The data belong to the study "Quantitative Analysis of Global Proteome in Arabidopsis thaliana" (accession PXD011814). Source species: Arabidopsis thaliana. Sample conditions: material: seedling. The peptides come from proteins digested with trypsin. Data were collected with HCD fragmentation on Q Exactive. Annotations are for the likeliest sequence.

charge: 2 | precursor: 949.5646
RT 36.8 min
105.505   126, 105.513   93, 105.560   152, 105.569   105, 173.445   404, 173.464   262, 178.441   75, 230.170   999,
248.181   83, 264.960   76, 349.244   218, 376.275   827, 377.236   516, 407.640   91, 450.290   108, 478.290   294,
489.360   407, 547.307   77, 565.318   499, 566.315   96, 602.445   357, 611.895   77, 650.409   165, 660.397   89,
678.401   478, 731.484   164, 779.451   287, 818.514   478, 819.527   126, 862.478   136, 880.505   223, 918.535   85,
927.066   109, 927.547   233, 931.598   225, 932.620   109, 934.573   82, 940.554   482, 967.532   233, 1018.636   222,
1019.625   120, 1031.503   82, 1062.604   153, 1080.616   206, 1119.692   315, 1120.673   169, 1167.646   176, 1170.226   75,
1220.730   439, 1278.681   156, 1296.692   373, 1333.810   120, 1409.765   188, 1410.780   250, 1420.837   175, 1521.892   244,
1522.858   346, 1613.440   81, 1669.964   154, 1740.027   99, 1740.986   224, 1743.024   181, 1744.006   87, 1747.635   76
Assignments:
y1 376.275
y2 489.360
y3 602.445
y4 731.484
y5 818.514
y6 931.598
y7 1018.636
y8 1119.692
y9 1220.730
y10 1333.810
y11 1420.837
y12 1521.892
b1 377.236
b2 478.290
b3 565.318
b4 678.401
b5 779.451
b6 880.505
b7 967.532
b8 1080.616
b9 1167.646
b10 1296.692
b11 1409.765
b12 1522.858
b3-H2O 547.307
b4-H2O 660.397
b6-H2O 862.478
b8-H2O 1062.604
b10-H2O 1278.681
a1 349.244
a2 450.290
a4 650.409
p-H2O²⁺ 940.554
intact tag 230.170
b11 M+1 1410.780
Match: [TMT6plex]-FTSLTTSLSELLK[TMT6plex] (confidence 99%)
Modified residues: a TMT 6/10/11-plex tag on the N-terminus and a TMT 6/10/11-plex tag on K13; Chemical formula: C81[13C]8H150N16[15N]2O26; Theoretical neutral mass: 1897.1178 Da; Error: -1.6 ppm; Backbone bonds with an ion: 12 of 12; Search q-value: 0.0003; Measured neutral mass: 1897.115 Da; Order not shown by the fragments: none